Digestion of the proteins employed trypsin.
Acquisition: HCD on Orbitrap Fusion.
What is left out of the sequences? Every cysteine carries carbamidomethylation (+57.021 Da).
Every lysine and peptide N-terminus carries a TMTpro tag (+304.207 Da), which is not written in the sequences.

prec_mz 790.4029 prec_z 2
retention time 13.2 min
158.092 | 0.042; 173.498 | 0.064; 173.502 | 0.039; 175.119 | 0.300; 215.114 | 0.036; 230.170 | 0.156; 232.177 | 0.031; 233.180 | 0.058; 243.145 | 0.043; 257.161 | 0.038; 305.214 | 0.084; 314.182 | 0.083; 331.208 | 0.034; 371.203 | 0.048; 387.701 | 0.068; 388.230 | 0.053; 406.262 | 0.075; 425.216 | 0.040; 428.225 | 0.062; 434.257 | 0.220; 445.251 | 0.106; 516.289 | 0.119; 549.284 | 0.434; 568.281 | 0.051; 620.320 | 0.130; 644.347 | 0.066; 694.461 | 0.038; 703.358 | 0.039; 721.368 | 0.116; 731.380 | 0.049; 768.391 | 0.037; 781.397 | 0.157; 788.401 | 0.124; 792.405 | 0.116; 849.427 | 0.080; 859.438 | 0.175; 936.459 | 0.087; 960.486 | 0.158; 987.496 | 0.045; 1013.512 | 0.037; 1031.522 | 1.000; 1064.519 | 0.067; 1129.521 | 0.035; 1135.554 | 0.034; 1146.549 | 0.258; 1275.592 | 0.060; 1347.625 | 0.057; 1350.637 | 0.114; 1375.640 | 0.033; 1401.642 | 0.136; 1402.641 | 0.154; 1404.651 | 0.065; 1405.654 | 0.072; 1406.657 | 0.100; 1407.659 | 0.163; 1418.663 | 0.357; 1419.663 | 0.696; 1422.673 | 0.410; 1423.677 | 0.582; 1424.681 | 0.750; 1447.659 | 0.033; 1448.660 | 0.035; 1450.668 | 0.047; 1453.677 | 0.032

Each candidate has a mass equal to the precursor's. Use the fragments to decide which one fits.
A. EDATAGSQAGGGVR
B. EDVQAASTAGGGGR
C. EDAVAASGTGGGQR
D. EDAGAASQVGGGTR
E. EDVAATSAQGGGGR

A (EDATAGSQAGGGVR). The number of matched b and y ions is 21 for A, 5 for B, 7 for C, 7 for D and 5 for E.

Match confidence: 0.99
Annotated peaks: y1-NH3+ at 158.09 | y1+ at 175.12 | y2-NH3+ at 257.16 | cleaved tag at 305.21 | y3-NH3+ at 314.18 | y3+ at 331.21 | y4-NH3+ at 371.20 | y4+ at 388.23 | a1+ at 406.26 | y5-NH3+ at 428.23 | b1+ at 434.26 | y5+ at 445.25 | y6+ at 516.29 | b2+ at 549.28 | b3+ at 620.32 | y7+ at 644.35 | b4-H2O+ at 703.36 | b4+ at 721.37 | y8+ at 731.38 | precursor-H2O++ at 781.40 | y9+ at 788.40 | b5+ at 792.41 | b6+ at 849.43 | y10+ at 859.44 | b7+ at 936.46 | y11+ at 960.49 | y12-H2O+ at 1013.51 | y12+ at 1031.52 | b8+ at 1064.52 | y13-NH3+ at 1129.52 | b9+ at 1135.55 | y13+ at 1146.55